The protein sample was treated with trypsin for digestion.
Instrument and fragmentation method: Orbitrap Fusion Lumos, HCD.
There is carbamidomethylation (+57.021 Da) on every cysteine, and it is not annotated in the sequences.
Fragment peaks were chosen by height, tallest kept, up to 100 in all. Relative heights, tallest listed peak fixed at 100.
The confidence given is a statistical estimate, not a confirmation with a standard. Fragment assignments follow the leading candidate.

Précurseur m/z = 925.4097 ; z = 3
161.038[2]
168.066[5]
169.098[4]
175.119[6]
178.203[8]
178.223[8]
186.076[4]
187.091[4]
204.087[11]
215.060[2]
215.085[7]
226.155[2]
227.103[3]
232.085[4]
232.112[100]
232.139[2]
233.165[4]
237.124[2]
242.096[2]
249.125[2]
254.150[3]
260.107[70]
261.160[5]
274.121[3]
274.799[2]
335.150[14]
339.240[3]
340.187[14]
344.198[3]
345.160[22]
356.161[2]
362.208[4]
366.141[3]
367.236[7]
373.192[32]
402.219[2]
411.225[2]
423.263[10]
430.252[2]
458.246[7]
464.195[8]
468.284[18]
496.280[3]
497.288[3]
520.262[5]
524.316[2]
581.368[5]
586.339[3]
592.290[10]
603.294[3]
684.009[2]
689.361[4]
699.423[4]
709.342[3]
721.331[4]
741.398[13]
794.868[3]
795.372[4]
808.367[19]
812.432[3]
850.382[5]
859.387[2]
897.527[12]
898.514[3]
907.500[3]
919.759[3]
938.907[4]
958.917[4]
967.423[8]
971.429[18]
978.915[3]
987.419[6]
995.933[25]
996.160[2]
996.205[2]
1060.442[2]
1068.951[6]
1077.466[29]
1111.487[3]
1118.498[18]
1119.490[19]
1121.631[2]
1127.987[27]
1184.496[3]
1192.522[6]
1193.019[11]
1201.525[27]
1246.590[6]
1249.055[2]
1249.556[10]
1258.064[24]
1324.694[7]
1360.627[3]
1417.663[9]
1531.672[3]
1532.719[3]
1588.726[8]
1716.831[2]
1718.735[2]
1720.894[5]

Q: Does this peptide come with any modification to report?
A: Negative.

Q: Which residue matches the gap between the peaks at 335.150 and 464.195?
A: Taking the difference yields 129.045, in agreement with glutamate (E), residue mass 129.043.

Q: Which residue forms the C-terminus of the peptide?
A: Arginine, written R.

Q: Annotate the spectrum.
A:
232.112 → a2
260.107 → b2
373.192 → b3
1077.466 → y18^2
1127.987 → y19^2
1201.525 → y20^2
995.933 → y17^2
1258.064 → y21^2
1119.490 → y19-17^2
808.367 → y6
1118.498 → y8
971.429 → y7
335.150 → y2
1193.019 → y20-17^2
592.290 → y4
1249.556 → y21-17^2
1417.663 → y11
1588.726 → y13
967.423 → y16^2
464.195 → y3
987.419 → y17-17^2
1246.590 → y9
1068.951 → y18-17^2
1192.522 → y20-18^2
175.119 → y1
261.160 → internal LF
850.382 → y14-17^2
520.262 → b4
721.331 → y5
233.165 → internal LF-28
938.907 → y15^2
795.372 → y13^2 M+1
958.917 → y16-17^2
362.208 → internal LFT
344.198 → internal LFT-18
603.294 → b5-18
794.868 → y13^2
1360.627 → y10
709.342 → y11^2
1249.055 → y21-18^2
242.096 → b2-18
249.125 → internal FT

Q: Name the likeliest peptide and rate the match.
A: CVLFTYGGCQGNGNKFYSEKECR (0.99)

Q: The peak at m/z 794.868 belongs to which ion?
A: mz=794.868; ion=y13^2; description=the last 13 residues (GNGNKFYSEKECR), charge 2+